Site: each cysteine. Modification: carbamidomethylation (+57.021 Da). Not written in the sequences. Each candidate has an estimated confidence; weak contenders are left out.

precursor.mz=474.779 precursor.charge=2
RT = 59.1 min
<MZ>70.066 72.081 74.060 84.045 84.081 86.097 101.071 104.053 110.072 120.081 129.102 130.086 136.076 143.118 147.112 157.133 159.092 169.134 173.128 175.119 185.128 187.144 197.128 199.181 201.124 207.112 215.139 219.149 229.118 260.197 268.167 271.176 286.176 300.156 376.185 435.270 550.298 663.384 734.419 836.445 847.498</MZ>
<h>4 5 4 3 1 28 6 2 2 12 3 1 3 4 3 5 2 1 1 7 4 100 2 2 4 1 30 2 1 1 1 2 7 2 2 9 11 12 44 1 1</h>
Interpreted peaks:
175.119  y1
435.270  y3
550.298  y4
663.384  y5
734.419  y6
847.498  y7
215.139  b2
286.176  b3
271.176  y2-NH3
197.128  b2-H2O
268.167  b3-H2O
74.060  a1
187.144  a2
157.133  internal-LA-CO
185.128  internal-LA
201.124  internal-LD-CO
229.118  internal-LD
300.156  internal-ALD
376.185  internal-LDF
86.097  immonium L/I
120.081  immonium F
Possible sequences:
  TLALDFLR, high, 99%
Cleavages seen: 6 of 7
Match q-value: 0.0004
Neutral mass: 947.543 Da
Stretches of unproven order: F6-L7

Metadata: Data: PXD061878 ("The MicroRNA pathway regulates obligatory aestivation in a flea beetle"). organism=Psylliodes chrysocephalus. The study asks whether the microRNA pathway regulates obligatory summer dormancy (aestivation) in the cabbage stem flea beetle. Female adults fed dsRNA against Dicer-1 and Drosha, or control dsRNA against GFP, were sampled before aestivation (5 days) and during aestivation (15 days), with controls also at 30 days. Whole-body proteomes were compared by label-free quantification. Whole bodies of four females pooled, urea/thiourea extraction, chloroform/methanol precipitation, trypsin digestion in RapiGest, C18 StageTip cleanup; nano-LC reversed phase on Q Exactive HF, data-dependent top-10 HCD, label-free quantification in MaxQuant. The sample: material: whole body, adult females (pool of 4). Proteins were cut into peptides with trypsin. Fragmentation mode: HCD.